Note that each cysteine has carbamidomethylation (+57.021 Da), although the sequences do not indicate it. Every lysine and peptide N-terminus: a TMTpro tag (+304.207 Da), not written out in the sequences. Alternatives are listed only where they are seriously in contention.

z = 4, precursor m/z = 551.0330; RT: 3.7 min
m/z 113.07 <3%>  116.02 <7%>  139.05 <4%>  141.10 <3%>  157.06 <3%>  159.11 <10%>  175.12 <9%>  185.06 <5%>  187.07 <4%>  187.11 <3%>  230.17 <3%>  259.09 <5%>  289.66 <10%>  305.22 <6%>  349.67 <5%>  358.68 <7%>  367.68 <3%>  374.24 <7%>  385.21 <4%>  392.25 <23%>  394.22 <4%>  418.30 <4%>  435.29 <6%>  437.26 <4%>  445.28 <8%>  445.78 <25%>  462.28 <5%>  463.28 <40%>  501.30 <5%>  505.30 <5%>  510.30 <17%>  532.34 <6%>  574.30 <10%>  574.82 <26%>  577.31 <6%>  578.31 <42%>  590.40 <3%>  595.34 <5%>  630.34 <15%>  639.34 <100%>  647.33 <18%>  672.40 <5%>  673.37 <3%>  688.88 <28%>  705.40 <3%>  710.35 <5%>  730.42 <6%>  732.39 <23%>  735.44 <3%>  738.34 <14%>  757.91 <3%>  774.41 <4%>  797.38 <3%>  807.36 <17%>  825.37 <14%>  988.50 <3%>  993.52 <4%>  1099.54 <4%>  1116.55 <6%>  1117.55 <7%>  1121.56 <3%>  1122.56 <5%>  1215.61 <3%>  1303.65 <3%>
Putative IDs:
1) SADCSVEEEPWKR | 99%
Modifications: only the fixed ones
Molecular formula: C82[13C]14H151N21[15N]4O31S
Error: -2.3 ppm
Matched intensity: 68%
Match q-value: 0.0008
Protein's organism: Homo sapiens
Precursor neutral mass: 2200.103 Da
Order taken from the database: P10-K12
Ions assigned:
159.11  internal SV-CO
175.12  y1
187.07  internal AD
187.11  internal SV
259.09  internal EE
305.22  intact tag
392.25  b1
435.29  a2
437.26  y4-NH3++
445.28  b2-H2O
445.78  y4++
463.28  b2
501.30  y5-H2O++
510.30  y5++
574.82  y6++
578.31  b3
630.34  y7-H2O++
639.34  y7++
688.88  y8++
732.39  y9++
738.34  b4
807.36  b5-H2O
825.37  b5

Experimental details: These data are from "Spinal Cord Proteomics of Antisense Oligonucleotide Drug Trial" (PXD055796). Organism: Homo sapiens. Conditions of this sample: run type: fraction series; material: spinal cord tissue; extract: high-pH reversed-phase peptide fraction; fraction: 55. The proteins had been digested by trypsin. Instrument: Orbitrap Astral (fragmentation by HCD).